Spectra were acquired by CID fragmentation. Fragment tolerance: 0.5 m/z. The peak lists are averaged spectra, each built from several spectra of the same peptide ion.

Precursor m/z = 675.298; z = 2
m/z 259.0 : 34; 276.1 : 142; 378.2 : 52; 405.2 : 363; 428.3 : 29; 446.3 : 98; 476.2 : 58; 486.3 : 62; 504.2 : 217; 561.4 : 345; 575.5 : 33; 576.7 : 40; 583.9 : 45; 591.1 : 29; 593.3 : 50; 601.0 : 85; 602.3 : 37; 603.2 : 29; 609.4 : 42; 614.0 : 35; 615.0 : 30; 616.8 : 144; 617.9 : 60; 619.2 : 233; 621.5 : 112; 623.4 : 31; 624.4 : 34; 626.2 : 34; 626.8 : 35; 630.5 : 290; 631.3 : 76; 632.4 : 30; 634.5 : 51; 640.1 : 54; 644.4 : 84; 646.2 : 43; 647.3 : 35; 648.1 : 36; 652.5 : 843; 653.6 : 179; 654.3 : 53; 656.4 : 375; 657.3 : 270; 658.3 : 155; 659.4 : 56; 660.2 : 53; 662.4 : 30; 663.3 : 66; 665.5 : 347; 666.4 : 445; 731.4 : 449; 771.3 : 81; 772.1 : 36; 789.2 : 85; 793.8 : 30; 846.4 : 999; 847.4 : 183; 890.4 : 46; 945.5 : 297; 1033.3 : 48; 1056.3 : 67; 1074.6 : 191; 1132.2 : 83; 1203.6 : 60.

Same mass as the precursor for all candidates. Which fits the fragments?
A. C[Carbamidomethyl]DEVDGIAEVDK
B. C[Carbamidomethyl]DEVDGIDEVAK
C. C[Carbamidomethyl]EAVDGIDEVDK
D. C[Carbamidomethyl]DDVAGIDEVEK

B; C[Carbamidomethyl]DEVDGIDEVAK. Matching the b and y ions to the spectrum gives 11 for A, 14 for B, 4 for C and 10 for D.

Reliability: high
Matched peaks:
y_8 846.4
y_7 731.4
p-H2O^2 666.4
b_3 405.2
y_5 561.4
y_9 945.5
b_5 619.2
b_4 504.2
y_10 1074.6
y_8 isotope 847.4
b_2 276.1
y_4 446.3
b_7 789.2
b_7-H2O 771.3
b_4-H2O 486.3
b_11 1203.6
a_4 476.2
b_9 1033.3
y_4-H2O 428.3